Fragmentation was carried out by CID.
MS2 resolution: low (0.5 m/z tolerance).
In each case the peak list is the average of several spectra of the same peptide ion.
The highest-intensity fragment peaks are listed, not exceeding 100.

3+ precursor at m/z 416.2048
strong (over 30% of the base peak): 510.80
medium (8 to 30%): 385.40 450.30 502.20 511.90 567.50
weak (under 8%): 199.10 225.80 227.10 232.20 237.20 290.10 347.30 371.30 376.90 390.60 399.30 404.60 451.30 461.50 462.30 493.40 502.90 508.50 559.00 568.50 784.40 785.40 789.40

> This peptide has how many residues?
11 amino acid residues.

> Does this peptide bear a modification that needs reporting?
No reportable modification.

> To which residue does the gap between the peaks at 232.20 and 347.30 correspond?
Peak-to-peak difference 115.10; matches aspartate (D), residue mass 115.03.

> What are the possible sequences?
LIVHNGYCDGR, 0.99

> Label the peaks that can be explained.
y2 232.20, y3 347.30, y4 450.30, y7 784.40, y8++ 461.50, y9++ 510.80, y10++ 567.50, b7++ 399.30, b9++ 508.50, y9-NH3++ or y9-H2O++ 502.20, y4 isotope 451.30, y7 isotope 785.40

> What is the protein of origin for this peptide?
Retinol-binding protein 4 (RBP4, P02753), residues 185 to 195.

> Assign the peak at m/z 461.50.
Ion: y8++. m/z: 461.50. Corresponds to the last 8 residues (HNGYCDGR), charge 2+.

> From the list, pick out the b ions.
b7 and b9.